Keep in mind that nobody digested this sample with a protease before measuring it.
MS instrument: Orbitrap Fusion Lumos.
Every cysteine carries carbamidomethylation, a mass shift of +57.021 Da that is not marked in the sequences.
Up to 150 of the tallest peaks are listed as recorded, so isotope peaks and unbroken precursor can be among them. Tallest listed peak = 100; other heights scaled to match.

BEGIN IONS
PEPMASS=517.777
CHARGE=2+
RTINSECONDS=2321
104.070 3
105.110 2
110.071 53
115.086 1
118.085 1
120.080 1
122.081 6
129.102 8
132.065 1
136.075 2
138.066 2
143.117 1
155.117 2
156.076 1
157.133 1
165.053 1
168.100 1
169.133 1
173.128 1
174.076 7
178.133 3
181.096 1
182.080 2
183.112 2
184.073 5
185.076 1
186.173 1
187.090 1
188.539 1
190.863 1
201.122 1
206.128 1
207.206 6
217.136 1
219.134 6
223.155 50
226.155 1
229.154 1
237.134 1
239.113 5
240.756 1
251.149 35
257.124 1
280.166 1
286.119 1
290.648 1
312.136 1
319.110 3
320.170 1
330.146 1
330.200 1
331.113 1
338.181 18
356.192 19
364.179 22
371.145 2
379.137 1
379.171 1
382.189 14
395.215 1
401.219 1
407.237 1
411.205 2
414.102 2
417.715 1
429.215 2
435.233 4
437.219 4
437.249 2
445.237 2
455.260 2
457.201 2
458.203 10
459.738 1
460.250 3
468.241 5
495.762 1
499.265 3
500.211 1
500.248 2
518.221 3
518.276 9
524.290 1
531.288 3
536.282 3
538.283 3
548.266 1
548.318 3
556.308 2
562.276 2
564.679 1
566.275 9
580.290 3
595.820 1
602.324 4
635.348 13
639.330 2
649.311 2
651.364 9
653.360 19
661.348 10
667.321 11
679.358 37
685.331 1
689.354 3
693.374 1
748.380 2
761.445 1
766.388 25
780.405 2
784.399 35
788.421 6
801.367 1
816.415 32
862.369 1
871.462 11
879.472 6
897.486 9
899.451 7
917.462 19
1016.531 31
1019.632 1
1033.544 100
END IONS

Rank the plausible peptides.
1. HIMPTVHTV (0.99)

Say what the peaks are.
y1	118.085
y2	219.134
y3	356.192
y4	455.260
y5	556.308
y6	653.360
y7	784.399
y8	897.486
b2	251.149
b3	382.189
b5	580.290
b5^2	290.648
b6	679.358
b7	816.415
b8	917.462
y2-18	201.122
y3-18	338.181
y4-18	437.249
y6-18	635.348
y7-18	766.388
y8-18	879.472
b3-18	364.179
b5-18	562.276
b6-18	661.348
b8-18	899.451
a2	223.155
a6	651.364
a7	788.421
int VH	237.134
int HT	239.113
int MPT-18	312.136
int MPT	330.146
int MPTV	429.215
int PTVH	435.233
int PTVHT	536.282
immonium H	110.071

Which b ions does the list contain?
b2, b3, b5, b6, b7 and b8.